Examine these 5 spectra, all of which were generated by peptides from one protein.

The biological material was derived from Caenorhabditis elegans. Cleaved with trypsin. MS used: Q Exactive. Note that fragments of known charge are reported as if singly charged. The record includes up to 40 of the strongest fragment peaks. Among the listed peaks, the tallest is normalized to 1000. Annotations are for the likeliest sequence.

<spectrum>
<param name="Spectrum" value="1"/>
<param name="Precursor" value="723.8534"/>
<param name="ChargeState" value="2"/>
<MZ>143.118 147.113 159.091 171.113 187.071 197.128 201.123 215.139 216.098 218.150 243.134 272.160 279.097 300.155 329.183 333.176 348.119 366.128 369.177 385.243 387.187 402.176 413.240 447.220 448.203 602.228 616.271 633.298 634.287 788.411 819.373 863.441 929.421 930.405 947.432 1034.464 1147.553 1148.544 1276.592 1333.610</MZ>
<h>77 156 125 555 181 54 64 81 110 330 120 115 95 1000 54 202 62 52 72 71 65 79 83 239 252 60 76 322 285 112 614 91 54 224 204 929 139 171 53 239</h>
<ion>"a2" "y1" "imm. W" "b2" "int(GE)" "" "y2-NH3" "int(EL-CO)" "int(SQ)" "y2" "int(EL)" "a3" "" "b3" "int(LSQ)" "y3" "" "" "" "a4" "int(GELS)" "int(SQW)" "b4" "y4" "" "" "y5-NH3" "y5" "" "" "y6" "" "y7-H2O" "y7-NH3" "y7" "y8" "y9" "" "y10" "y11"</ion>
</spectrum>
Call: LGELSQWWNDAK
Est. probability: 99%

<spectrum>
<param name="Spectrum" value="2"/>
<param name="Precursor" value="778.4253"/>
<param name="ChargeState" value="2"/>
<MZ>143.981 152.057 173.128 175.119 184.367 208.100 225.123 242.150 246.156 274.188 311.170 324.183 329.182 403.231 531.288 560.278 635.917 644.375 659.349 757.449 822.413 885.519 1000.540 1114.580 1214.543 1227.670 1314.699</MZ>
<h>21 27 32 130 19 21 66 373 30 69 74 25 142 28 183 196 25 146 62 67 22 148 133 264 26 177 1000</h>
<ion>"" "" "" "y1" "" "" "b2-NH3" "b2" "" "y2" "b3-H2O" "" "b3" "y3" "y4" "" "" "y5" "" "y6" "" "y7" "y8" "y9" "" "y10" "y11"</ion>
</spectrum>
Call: IQSLNDQLIQEVR
Est. probability: 99%

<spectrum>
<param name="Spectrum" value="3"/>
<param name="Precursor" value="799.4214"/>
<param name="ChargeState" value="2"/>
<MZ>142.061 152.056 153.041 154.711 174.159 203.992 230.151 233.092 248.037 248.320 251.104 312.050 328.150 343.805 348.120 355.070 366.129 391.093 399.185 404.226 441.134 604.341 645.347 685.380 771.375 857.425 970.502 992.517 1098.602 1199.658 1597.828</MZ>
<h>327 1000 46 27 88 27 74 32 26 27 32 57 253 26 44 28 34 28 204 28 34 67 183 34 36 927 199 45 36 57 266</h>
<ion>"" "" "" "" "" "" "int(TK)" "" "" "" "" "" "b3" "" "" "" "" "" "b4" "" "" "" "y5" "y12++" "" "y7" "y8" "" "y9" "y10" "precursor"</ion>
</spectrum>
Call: [Acetyl]-ADVATKIPDANWVR
Est. probability: 99%

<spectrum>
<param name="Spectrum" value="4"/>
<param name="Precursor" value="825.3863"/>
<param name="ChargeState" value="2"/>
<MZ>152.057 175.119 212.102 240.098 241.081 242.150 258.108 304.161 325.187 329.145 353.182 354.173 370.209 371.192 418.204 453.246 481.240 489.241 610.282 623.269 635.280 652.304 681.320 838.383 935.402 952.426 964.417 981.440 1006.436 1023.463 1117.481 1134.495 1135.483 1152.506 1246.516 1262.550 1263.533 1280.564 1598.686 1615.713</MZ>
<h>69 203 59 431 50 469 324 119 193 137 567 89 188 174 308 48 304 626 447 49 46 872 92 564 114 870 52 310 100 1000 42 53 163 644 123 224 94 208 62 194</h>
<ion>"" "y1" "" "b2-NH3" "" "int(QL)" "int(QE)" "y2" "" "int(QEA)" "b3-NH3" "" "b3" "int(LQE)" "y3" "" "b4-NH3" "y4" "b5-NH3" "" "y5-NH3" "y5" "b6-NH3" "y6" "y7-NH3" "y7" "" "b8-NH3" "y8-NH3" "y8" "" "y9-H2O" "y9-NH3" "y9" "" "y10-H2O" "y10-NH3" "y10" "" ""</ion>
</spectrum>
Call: QQLQEANWYANER
Est. probability: 99%

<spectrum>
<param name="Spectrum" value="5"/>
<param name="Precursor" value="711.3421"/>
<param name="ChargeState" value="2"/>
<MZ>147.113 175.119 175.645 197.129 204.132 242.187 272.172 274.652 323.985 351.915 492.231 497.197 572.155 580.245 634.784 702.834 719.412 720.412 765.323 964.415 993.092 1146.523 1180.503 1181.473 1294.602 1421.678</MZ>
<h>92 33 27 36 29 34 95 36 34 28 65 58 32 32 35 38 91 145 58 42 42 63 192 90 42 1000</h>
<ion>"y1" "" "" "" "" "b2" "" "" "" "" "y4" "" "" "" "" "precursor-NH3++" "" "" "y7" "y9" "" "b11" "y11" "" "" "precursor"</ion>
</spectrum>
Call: KLESAQSADSEEK
Est. probability: 99%

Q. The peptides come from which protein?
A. AMPK1_CBM domain-containing protein (CELE_F46H5.7, H2L049).

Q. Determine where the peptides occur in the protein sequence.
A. ADVATKIPDANWVR (2-15), KLESAQSADSEEK (207-219), QQLQEANWYANER (323-335), LGELSQWWNDAK (387-398), IQSLNDQLIQEVR (422-434).

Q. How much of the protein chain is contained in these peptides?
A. 65 of its 578 residues (11%).